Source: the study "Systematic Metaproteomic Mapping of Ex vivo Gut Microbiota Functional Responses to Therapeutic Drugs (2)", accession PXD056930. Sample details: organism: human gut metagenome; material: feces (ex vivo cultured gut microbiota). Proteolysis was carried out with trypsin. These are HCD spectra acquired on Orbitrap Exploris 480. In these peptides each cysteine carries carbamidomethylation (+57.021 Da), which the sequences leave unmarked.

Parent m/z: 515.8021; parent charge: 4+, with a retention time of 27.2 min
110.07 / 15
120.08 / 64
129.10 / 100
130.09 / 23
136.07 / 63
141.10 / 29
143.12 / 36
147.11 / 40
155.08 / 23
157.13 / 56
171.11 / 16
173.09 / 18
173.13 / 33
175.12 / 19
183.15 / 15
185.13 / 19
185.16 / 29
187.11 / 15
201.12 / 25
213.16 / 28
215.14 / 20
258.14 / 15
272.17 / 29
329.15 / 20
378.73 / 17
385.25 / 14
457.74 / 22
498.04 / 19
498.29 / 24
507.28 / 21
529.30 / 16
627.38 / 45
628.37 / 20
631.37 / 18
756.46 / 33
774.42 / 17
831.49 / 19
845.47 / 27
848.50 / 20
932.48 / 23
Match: APGIIDRQPVKEPLQTGIK (prob. 0.60)
Annotation:
129.10 → y_1-H2O
130.09 → y_1-NH3
141.10 → a_2
147.11 → y_1
201.12 → y_4-NH3 2+
378.73 → y_7 2+
498.04 → y_18 4+
498.29 → y_9-H2O 2+
529.30 → y_5-NH3
631.37 → y_17 3+
756.46 → y_7